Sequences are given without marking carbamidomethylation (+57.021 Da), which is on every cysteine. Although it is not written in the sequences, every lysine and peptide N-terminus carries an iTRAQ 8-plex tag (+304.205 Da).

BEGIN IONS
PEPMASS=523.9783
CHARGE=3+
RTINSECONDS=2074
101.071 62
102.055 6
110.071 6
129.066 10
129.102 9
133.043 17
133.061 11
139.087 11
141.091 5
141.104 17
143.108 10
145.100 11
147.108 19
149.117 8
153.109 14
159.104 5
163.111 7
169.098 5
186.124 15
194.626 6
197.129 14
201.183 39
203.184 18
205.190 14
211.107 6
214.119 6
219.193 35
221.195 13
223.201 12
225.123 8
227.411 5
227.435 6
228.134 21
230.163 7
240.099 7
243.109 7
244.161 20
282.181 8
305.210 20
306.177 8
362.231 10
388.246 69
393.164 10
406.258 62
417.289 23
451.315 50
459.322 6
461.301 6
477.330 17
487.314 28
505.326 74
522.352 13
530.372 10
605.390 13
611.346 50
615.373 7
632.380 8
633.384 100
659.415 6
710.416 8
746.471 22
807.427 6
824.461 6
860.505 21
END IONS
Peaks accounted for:
| m/z | ion |
|---|---|
| 451.32 | y1+ +K |
| 611.35 | y2+ +C |
| 306.18 | y2++ |
| 710.42 | y3+ +V |
| 824.46 | y4+ +N |
| 406.26 | b1+ +T |
| 505.33 | b2+ +V |
| 633.38 | b3+ +Q |
| 746.47 | b4+ +L |
| 860.51 | b5+ +N |
| 807.43 | y4-NH3+ |
| 487.31 | b2-H2O+ |
| 615.37 | b3-H2O+ |
| 477.33 | a2+ |
| 605.39 | a3+ |
| 186.12 | int(NV-CO) |
| 214.12 | int(NV) |
| 228.13 | int(VQ) |
| 101.07 | Imm-Q |
| 133.04 | Imm-C(cam) |
| 305.21 | intact tag |
Putative peptide: TVQLNVCK (confidence 99%)
Formula: C54[13C]14H120N18[15N]2O19S
Calculated monoisotopic mass: 1568.9170 Da
Precursor error: -2.5 ppm
Intensity explained: 53%
Backbone bonds with an ion: 7 of 7
Residues the ladder does not order: none

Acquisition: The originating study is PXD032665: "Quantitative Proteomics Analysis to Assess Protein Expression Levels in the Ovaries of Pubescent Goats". The biological material was derived from Capra hircus. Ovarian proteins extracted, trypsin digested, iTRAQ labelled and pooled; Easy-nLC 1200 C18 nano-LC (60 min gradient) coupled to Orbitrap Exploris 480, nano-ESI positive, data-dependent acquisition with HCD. Conditions of this sample: strain: Anhui white goat; material: ovary; itraq mix: prepubertal and pubertal ovaries. The protease here was trypsin.